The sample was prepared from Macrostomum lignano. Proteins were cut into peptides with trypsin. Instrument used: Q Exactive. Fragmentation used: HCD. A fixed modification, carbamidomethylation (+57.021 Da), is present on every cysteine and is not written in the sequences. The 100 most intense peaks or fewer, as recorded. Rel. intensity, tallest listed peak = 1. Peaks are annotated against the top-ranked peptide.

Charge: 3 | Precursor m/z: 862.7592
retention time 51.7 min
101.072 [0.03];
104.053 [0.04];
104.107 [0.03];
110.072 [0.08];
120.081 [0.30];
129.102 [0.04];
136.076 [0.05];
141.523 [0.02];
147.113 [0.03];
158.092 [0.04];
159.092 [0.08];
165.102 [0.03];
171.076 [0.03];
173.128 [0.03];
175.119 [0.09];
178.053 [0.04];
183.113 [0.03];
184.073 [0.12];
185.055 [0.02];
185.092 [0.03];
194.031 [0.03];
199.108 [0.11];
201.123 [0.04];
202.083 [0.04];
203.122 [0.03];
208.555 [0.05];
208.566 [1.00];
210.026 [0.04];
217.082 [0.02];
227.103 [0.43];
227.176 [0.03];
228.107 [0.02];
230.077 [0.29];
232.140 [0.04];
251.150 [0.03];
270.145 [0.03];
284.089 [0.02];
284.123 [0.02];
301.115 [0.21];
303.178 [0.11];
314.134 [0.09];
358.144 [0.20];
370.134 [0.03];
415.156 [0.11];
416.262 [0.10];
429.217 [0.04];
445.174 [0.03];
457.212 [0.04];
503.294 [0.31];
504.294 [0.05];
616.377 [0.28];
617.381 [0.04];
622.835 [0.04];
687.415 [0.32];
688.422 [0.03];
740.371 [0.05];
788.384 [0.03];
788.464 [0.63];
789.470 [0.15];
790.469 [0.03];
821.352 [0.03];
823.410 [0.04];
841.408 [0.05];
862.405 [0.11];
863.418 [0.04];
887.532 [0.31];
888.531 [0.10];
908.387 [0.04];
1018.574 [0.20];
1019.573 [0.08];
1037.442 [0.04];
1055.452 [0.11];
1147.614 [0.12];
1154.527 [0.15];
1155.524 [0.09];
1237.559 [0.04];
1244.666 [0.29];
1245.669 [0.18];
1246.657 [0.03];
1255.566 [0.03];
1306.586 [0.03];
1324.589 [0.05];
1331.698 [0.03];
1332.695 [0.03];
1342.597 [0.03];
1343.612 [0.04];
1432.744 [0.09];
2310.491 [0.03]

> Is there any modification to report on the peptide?
No, there is none to report.

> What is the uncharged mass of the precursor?
Neutral mass: 2585.256 Da; formula: (m/z − 1.00728) × 3.

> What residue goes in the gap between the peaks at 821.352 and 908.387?
The gap equals 87.035 and corresponds to serine (S), which has a residue mass of 87.032.

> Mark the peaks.
175.119: y1
232.140: y2
303.178: y3
416.262: y4
503.294: y5
616.377: y6
687.415: y7
788.464: y8
887.532: y9
1018.574: y10
1147.614: y11
1244.666: y12
622.835: y12++
1331.698: y13
1432.744: y14
230.077: b2
301.115: b3
415.156: b4
821.352: b8
908.387: b9
1055.452: b10
1154.527: b11
1255.566: b12
1342.597: b13
158.092: y1-NH3
284.089: b3-NH3
1037.442: b10-H2O
1237.559: b12-H2O
1324.589: b13-H2O
202.083: a2
173.128: int(VT-CO)
183.113: int(VT-H2O)
185.092: int(SP)
199.108: int(PE-CO)
201.123: int(VT)
227.103: int(PE)
270.145: int(PAT)
314.134: int(SPE)
358.144: int(PEM)
445.174: int(SPEM)
457.212: int(PEMV)
104.053: Imm-M
110.072: Imm-H
120.081: Imm-F
228.107: int(PE) iso1
504.294: y5 iso1
617.381: y6 iso1
688.422: y7 iso1
789.470: y8 iso1
790.469: y8 iso2
888.531: y9 iso1
1019.573: y10 iso1
1155.524: b11 iso1
1245.669: y12 iso1
1332.695: y13 iso1

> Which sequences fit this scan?
NDANPATHSFVTSPEMVTALSLAGR - 99%

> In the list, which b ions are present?
b2, b3, b4, b8, b9, b10, b11, b12 and b13.